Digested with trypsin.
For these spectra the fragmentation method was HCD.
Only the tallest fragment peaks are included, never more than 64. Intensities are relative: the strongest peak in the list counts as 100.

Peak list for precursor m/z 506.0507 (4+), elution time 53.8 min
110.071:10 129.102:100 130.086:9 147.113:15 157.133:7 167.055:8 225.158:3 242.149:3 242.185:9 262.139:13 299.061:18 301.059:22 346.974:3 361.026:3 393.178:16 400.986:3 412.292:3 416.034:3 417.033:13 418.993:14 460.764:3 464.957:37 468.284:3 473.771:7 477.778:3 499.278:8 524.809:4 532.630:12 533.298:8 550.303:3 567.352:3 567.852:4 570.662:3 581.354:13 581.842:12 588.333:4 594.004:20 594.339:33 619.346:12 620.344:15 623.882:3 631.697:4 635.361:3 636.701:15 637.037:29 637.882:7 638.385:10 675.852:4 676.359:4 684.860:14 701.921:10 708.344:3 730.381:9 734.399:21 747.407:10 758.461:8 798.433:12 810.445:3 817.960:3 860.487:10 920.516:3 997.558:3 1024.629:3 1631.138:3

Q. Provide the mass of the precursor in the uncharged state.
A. 2020.174 Da, the result of (m/z minus 1.00728) times 4.

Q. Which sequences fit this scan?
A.
1. LKALKVEIEHLQLLMDK	99%

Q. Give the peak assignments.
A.
m/z 110.071: immonium H
m/z 129.102: y1-H2O
m/z 130.086: y1-NH3
m/z 147.113: y1
m/z 225.158: b2-NH3
m/z 242.149: internal LQ
m/z 242.185: b2
m/z 262.139: y2
m/z 393.178: y3
m/z 412.292: internal ALKV
m/z 468.284: b12^3+
m/z 477.778: y16^4+
m/z 499.278: y8^2+
m/z 532.630: y13^3+
m/z 581.354: b10^2+
m/z 594.004: y15^3+
m/z 594.339: y15^3+ isotope
m/z 619.346: y5
m/z 620.344: y10^2+
m/z 636.701: y16^3+
m/z 637.037: y16^3+ isotope
m/z 675.852: y11-H2O^2+
m/z 676.359: y11-H2O^2+ isotope
m/z 684.860: y11^2+
m/z 701.921: b12^2+
m/z 730.381: y6-NH3
m/z 734.399: y12^2+
m/z 747.407: y6
m/z 758.461: b13^2+
m/z 798.433: y13^2+
m/z 860.487: y7
m/z 997.558: y8
m/z 1024.629: b9